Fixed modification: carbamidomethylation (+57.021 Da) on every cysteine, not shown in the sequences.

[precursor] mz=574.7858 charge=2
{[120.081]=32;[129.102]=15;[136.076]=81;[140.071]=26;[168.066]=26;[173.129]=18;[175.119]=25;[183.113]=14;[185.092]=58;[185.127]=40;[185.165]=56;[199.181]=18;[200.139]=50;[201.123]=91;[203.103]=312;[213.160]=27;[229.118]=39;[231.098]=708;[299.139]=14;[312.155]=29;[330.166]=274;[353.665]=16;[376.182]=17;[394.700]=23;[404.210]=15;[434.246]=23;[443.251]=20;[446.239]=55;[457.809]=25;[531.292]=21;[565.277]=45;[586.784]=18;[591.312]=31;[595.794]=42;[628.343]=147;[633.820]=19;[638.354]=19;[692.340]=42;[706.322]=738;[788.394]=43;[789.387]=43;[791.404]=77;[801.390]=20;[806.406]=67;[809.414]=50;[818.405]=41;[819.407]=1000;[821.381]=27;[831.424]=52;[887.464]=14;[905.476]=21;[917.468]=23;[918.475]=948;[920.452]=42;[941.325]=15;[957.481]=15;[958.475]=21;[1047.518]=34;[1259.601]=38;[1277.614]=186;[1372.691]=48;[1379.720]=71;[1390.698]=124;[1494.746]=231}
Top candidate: TEVLMENFR(+10.01) (high, 99%)
Elemental formula: C43[13C]6H79N9[15N]4O16S | Monoisotopic mass: 1147.5571 Da | Source protein: RuvB-like 1 (RUVBL1, Q9Y265) | Protein positions: 109-117 | Neutral mass: 1147.557 Da
Peak assignments:
y6: 819.41
y7: 918.48
y5: 706.32
b2: 231.10
a2: 203.10
b3: 330.17
int(EV-CO): 201.12
int(VL-CO): 185.17
y3: 446.24
y1: 185.13
int(EV): 229.12
y8: 1047.52
imm F: 120.08
b3-H2O: 312.16
int(VL): 213.16
y6-H2O: 801.39
b4: 443.25
y5²⁺: 353.67

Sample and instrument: Source species: Homo sapiens. Recorded for this sample: strain: Jurkat T cells with heavy-labelled Raji B cells; material: PD-1-OST affinity-purified complexes from cell lysate; extract: Strep-Tactin affinity purification. Digestion of the proteins employed trypsin. The measurements were made on Orbitrap Fusion Lumos. Processing: isotope clusters collapsed and converted to charge 1; other peaks left as measured.